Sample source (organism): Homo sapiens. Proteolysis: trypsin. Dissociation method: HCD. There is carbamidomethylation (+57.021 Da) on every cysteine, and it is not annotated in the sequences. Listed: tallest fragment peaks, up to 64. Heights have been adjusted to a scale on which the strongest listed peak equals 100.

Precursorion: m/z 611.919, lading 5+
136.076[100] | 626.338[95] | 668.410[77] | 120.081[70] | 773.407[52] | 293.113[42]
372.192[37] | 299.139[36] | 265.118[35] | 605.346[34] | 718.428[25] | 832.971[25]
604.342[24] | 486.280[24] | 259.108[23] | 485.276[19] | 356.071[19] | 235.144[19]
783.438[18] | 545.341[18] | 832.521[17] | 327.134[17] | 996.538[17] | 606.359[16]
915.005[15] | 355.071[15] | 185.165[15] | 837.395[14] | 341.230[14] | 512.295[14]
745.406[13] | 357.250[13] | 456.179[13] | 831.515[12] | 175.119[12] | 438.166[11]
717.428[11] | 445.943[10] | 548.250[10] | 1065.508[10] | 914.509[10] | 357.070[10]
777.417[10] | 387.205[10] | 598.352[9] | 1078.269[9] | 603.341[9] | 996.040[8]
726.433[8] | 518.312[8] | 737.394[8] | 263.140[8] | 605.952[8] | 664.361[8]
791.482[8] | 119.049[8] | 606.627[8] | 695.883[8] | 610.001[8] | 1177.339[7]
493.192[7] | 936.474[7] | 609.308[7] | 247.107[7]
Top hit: RALGNNFYEYYVDDPPRIVLDKLER - very high
Modified residues: none; Intensity explained: 63%; Backbone bonds with an ion: 12 of 24; Observed mass: 3054.559 Da; Residues the ladder does not order: R1-L3, G4-N5, P15-D21, K22-E24
Peak identities:
136.076[100] = imm(Y) | 626.338[95] = b(6) | 668.410[77] = y(11)++ | 120.081[70] = imm(F) | 773.407[52] = b(7) | 293.113[42] = int(YE)
372.192[37] = n/a | 299.139[36] = int(YY-CO) | 265.118[35] = int(YE-CO) | 605.346[34] = n/a | 718.428[25] = n/a | 832.971[25] = y(14)++
604.342[24] = n/a | 486.280[24] = n/a | 259.108[23] = n/a | 485.276[19] = n/a | 356.071[19] = n/a | 235.144[19] = int(YV-CO)
783.438[18] = y(13)++ | 545.341[18] = y(4) | 832.521[17] = n/a | 327.134[17] = int(YY) | 996.538[17] = y(16)++ 13C | 606.359[16] = n/a
915.005[15] = y(15)++ 13C | 355.071[15] = n/a | 185.165[15] = n/a | 837.395[14] = n/a | 341.230[14] = b(3) | 512.295[14] = b(5)
745.406[13] = n/a | 357.250[13] = n/a | 456.179[13] = int(YEY) | 831.515[12] = n/a | 175.119[12] = y(1) | 438.166[11] = int(YEY-H2O)
717.428[11] = n/a | 445.943[10] = y(11)+++ | 548.250[10] = n/a | 1065.508[10] = b(9) | 914.509[10] = y(15)++ | 357.070[10] = n/a
777.417[10] = n/a | 387.205[10] = b(7)++ | 598.352[9] = n/a | 1078.269[9] = n/a | 603.341[9] = n/a | 996.040[8] = y(16)++
726.433[8] = n/a | 518.312[8] = n/a | 737.394[8] = n/a | 263.140[8] = int(YV) | 605.952[8] = n/a | 664.361[8] = y(16)+++
791.482[8] = n/a | 119.049[8] = n/a | 606.627[8] = n/a | 695.883[8] = n/a | 610.001[8] = y(15)+++ | 1177.339[7] = n/a
493.192[7] = int(YVDD) | 936.474[7] = b(8) | 609.308[7] = b(6)-NH3 | 247.107[7] = n/a